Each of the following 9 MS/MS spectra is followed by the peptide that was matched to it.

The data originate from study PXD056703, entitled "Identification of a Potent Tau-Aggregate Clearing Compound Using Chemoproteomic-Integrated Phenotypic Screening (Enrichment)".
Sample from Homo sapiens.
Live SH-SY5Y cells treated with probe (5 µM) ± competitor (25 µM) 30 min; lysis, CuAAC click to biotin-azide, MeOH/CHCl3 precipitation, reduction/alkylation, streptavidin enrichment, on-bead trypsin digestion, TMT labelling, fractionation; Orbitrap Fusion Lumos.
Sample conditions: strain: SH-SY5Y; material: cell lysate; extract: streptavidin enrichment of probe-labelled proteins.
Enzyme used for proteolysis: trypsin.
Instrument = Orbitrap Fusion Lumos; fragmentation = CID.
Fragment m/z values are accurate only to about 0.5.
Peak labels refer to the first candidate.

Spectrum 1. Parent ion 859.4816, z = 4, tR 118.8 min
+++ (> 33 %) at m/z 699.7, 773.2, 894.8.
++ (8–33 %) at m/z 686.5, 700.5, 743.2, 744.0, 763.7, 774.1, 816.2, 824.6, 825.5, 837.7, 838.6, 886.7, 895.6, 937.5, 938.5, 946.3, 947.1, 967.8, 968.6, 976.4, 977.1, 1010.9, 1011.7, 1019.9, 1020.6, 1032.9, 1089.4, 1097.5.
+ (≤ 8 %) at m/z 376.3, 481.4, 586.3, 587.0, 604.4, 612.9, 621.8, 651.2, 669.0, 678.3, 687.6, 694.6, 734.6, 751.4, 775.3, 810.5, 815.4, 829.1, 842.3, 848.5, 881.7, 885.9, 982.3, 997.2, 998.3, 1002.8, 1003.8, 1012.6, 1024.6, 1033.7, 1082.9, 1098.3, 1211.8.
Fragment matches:
376.3,y1+
481.4,y4++
604.4,y3+
686.5,b10++
699.7,y8++
743.2,b11++
773.2,y9++
824.6,b12++
837.7,y10++
881.7,b13++
894.8,y11++
946.3,b14++
1019.9,b15++
1020.6,b22+++
1032.9,y13++
1097.5,y14++
Candidates:
1. NALK[+229.1629]QETEVELYNEFPEPIK[+229.1629]LDK[+229.1629] (99%)
Mods: a TMT 6/10/11-plex tag on K4, a TMT 6/10/11-plex tag on K20 and a TMT 6/10/11-plex tag on K23

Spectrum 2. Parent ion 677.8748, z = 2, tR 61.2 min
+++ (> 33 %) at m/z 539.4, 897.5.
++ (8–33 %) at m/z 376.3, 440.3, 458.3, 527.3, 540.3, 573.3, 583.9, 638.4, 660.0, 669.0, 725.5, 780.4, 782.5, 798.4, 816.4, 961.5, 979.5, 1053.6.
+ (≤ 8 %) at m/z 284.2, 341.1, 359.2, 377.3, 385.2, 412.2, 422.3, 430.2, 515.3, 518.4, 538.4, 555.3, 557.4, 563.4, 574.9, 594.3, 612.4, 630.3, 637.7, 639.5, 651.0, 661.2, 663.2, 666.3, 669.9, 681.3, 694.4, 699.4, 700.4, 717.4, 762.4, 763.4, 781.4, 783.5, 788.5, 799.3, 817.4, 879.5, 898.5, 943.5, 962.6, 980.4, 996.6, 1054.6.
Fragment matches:
284.2,b3-H2O+
359.2,b4+
376.3,y1+
377.3,y1+ M+1
440.3,b5-H2O+
458.3,b5+
527.3,y8++
539.4,y2+
540.3,y2+ M+1
555.3,b6-H2O+
573.3,b6+
583.9,y9++
612.4,b7-H2O+
630.3,b7+
638.4,y3+
639.5,y3+ M+1
669.0,precursor-H2O++
699.4,b8-H2O+
700.4,b8-H2O+ M+1
717.4,b8+
725.5,y4+
782.5,y5+
783.5,y5+ M+1
798.4,b9-H2O+
799.3,b9-H2O+ M+1
816.4,b9+
817.4,b9+ M+1
879.5,y6-H2O+
897.5,y6+
898.5,y6+ M+1
961.5,b10-H2O+
962.6,b10-H2O+ M+1
979.5,b10+
980.4,b10+ M+1
996.6,y7+
1053.6,y8+
1054.6,y8+ M+1
Candidates:
1. STIGVDGSVYK[+229.1629] (99%)
Mods: a TMT 6/10/11-plex tag on K11

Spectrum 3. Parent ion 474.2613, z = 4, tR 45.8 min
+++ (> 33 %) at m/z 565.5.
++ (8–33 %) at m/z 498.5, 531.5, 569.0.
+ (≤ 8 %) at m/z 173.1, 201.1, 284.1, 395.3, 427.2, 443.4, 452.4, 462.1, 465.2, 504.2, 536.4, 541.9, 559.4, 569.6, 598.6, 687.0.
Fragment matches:
173.1,a2+
201.1,b2+
536.4,y8++
541.9,y13+++
565.5,y14+++
598.6,y15+++
Candidates:
1. TVAIHSDVDASSVHVK[+229.1629] (90%)
Mods: a TMT 6/10/11-plex tag on K16

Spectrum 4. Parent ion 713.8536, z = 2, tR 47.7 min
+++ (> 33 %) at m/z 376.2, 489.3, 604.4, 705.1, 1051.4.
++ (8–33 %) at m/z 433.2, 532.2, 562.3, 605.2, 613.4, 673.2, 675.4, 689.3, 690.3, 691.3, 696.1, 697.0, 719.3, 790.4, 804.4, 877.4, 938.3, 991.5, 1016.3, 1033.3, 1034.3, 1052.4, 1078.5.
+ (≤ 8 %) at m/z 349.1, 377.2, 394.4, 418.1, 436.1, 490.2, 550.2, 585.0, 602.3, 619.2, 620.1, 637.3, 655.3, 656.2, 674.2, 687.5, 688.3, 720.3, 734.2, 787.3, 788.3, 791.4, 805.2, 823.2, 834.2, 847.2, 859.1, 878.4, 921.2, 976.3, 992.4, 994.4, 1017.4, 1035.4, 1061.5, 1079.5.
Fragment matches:
349.1,b3+
376.2,y1+
377.2,y1+ M+1
418.1,b4-H2O+
436.1,b4+
489.3,y2+
490.2,y2+ M+1
532.2,b5-H2O+
550.2,b5+
604.4,y3+
605.2,y3+ M+1
613.4,y9++
619.2,b6-H2O+
620.1,b6-NH3+
637.3,b6+
691.3,b7-NH3+
705.1,precursor-H2O++
719.3,y4+
720.3,y4+ M+1
790.4,y5+
791.4,y5+ M+1
823.2,b8+
877.4,y6+
878.4,y6+ M+1
921.2,b9-NH3+
938.3,b9+
991.5,y7+
992.4,y7+ M+1
1033.3,b10-H2O+
1051.4,b10+
1052.4,b10+ M+1
1061.5,y8-NH3+
1078.5,y8+
1079.5,y8+ M+1
Candidates:
1. SNFSNSADDIK[+229.1629] (99%)
Mods: a TMT 6/10/11-plex tag on K11

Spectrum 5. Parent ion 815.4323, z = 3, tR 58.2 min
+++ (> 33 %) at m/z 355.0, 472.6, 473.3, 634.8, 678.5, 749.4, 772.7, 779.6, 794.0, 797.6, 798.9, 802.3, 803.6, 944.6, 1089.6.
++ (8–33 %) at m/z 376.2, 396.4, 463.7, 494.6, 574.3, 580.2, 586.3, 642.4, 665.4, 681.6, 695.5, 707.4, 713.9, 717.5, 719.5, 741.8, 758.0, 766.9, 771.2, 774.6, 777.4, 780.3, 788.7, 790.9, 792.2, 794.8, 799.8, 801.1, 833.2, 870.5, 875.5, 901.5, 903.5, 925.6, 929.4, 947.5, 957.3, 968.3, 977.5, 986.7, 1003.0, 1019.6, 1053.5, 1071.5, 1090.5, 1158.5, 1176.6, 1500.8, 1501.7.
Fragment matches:
376.2,y1+
473.3,y2+
574.3,y3+
678.5,y11++
713.9,y12++
741.8,b16-H2O++
749.4,y13++
875.5,y16-H2O++
929.4,b10-H2O+
944.6,y7+
947.5,b10+
977.5,b21-H2O++
986.7,b21++
1071.5,b12-H2O+
1089.6,b12+
1090.5,b12+ M+1
1176.6,b13+
1500.8,b16+
1501.7,b16+ M+1
Candidates:
1. STSVSSQAAQAASPQVPATTTPK[+229.1629] (90%)
Mods: a TMT 6/10/11-plex tag on K23

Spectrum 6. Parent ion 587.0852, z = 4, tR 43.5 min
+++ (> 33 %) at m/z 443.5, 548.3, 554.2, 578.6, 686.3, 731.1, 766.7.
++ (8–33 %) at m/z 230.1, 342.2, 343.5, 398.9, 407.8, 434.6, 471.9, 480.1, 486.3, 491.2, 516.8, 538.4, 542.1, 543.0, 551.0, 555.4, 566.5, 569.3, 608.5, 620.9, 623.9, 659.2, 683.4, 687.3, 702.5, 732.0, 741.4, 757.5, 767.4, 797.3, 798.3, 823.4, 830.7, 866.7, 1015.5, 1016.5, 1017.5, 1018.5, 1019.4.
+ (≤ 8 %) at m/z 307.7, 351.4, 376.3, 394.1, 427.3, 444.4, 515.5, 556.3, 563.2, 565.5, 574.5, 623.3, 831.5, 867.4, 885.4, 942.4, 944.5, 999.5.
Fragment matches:
307.7,b3++
351.4,b4++
407.8,b5++
443.5,b6++
471.9,b7++
486.3,b2+
515.5,b8++
551.0,b9++
554.2,b12+++
608.5,b10++
620.9,y16+++
623.3,y9++
659.2,y10++
683.4,b4-H2O+
686.3,y6+
687.3,y6+ M+1
702.5,y11++
731.1,y12++
766.7,y13++
823.4,y14++
830.7,b12++
866.7,y15++
867.4,b6-H2O+
885.4,b6+
942.4,b7+
Candidates:
1. K[+229.1629]QQSIAGSADSK[+229.1629]PIDVSR (95%)
Mods: a TMT 6/10/11-plex tag on K1 and a TMT 6/10/11-plex tag on K12

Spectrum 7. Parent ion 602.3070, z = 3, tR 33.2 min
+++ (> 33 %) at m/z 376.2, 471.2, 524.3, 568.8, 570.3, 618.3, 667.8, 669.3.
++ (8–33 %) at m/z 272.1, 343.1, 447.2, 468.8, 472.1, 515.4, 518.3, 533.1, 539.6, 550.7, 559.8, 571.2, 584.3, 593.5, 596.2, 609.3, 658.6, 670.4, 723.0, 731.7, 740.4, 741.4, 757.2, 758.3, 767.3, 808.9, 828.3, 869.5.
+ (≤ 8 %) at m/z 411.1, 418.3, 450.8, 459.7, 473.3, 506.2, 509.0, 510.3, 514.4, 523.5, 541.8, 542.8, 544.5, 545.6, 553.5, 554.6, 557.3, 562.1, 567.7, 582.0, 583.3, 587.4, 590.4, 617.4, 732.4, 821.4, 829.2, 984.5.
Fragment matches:
272.1,y2+
343.1,y3+
468.8,b6++
471.2,y4+
472.1,y4+ M+1
524.3,b7-H2O++
533.1,b7++
539.6,y12+++
550.7,y10++
559.8,b8-H2O++
568.8,b8++ or y13+++
570.3,y5+
571.2,y5+ M+1
596.2,precursor-H2O+++
609.3,b9-H2O++
618.3,b9++
667.8,b10++
669.3,y6+
670.4,y6+ M+1
723.0,b11-H2O++
731.7,b11++
740.4,y7+
741.4,y7+ M+1
767.3,b12++
808.9,y12++
821.4,b5+
869.5,y8+
984.5,y9+
Candidates:
1. TSC[+57.0215]K[+229.1629]DDEAVVQAPR (99%)
Mods: carbamidomethylation on C3 and a TMT 6/10/11-plex tag on K4

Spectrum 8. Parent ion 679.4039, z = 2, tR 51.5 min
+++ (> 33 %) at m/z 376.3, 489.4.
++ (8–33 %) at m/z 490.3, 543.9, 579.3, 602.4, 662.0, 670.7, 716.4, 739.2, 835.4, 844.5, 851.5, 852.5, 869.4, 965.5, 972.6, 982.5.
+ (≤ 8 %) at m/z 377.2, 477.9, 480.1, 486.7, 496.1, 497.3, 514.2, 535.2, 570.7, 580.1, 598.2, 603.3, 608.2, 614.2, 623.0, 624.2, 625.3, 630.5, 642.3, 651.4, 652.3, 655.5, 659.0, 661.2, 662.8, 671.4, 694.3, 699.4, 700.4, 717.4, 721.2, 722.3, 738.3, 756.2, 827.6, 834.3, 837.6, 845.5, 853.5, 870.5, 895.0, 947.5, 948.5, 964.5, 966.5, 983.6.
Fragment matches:
376.3,y1+
377.2,y1+ M+1
489.4,y2+
490.3,y2+ M+1
497.3,b5-NH3+
514.2,b5+
543.9,y7++
579.3,y8++
602.4,y3+
603.3,y3+ M+1
625.3,b6-NH3+
642.3,b6+
670.7,precursor-H2O++
699.4,y4-NH3+
716.4,y4+
717.4,y4+ M+1
738.3,b7-H2O+
844.5,y5+
845.5,y5+ M+1
851.5,b8-H2O+
852.5,b8-NH3+
853.5,b8-NH3+ M+1
869.4,b8+
870.5,b8+ M+1
964.5,b9-H2O+
965.5,b9-NH3+
966.5,b9-NH3+ M+1
972.6,y6+
982.5,b9+
983.6,b9+ M+1
Candidates:
1. LSANQQNILK[+229.1629] (99%)
Mods: a TMT 6/10/11-plex tag on K10

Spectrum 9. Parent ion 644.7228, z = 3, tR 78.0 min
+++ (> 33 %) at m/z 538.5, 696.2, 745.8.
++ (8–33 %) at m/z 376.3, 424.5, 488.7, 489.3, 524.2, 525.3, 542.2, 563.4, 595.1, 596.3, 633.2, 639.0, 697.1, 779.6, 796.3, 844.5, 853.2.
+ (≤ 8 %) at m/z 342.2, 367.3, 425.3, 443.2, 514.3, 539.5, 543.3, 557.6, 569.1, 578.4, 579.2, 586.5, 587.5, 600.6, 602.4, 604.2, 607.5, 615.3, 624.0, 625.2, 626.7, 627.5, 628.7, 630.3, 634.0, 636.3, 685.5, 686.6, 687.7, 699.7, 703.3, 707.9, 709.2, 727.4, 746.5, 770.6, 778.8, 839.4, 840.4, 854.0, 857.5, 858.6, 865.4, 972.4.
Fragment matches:
342.2,b4+
376.3,y1+
424.5,y3++
443.2,b5+
524.2,b6-H2O+
538.5,y5++
542.2,b6+
595.1,y6++
639.0,precursor-H2O+++
696.2,y8++
745.8,y9++
796.3,y10++
853.2,y11++
857.5,b9+
Candidates:
1. AGVNTVTTLVENK[+229.1629]K[+229.1629] (99%)
Mods: a TMT 6/10/11-plex tag on K13 and a TMT 6/10/11-plex tag on K14